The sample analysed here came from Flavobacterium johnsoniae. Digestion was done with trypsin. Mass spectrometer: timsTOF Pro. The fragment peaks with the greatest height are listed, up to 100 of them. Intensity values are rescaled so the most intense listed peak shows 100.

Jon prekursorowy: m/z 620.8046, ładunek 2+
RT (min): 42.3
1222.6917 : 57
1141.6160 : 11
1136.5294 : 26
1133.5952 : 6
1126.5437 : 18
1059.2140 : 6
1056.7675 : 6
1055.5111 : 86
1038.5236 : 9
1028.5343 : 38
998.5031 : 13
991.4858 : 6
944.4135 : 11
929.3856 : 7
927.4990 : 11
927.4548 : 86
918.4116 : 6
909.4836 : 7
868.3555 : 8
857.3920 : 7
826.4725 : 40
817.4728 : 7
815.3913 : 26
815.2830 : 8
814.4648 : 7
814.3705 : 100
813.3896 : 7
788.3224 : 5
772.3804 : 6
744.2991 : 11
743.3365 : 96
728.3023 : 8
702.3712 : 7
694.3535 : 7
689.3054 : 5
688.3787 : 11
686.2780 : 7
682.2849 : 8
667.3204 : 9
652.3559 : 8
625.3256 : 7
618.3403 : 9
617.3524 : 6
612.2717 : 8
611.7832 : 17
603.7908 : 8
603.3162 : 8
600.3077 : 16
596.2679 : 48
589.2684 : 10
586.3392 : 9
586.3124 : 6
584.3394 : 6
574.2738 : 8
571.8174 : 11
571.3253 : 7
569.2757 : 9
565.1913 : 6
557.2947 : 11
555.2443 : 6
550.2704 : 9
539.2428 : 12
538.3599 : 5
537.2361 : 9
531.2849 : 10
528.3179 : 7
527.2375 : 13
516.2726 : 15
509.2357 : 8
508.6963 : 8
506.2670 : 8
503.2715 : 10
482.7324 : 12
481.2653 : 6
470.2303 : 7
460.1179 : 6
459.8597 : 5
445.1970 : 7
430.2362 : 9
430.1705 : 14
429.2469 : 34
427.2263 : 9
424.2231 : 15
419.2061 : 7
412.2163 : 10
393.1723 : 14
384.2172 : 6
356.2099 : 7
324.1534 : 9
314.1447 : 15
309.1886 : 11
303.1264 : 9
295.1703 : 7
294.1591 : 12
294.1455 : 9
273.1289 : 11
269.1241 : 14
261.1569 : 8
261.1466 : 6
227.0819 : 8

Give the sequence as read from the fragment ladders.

The neutral mass is 1239.595 Da for the 2+ precursor at m/z 620.8046.

Start at 19.018 (water plus a proton) and follow the y series from the C-terminus:
y2 261.1569: +242.1391 = possibly E + L/I, or K + N
y3 424.2231: +163.0662 = Y
y4 539.2428: +115.0197 = D
y5 596.2679: +57.0251 = G
y6 743.3365: +147.0686 = F
y7 814.3705: +71.0340 = A
y8 927.4548: +113.0843 = L/I
y9 998.5031: +71.0483 = A
y10 1055.5111: +57.0080 = G
y11 1126.5437: +71.0326 = A
Step from the final y ion to the whole peptide (MH+): 114.06 = N

b series | from N-terminus | start H+ (1.007):
b 314.1447: +313.1374 = an open gap
b 427.2263: +113.0816 = L/I

Result: NAGALAFGDY<242.1391>, incomplete where a mass is shown. L = Leu or Ile.

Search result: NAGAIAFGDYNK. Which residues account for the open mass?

NK accounts for the 242.1391 gap (calc. 242.138).
The whole peptide comes to 1239.588 Da, against 1239.595 measured.

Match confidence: almost certain, 99%
Peak annotations: {"y2": 261.1569, "b4": 314.1447, "y3": 424.2231, "b5": 427.2263, "y4": 539.2428, "y5": 596.2679, "y6": 743.3365, "y7": 814.3705, "y8": 927.4548, "y9": 998.5031, "y10": 1055.5111, "y11": 1126.5437}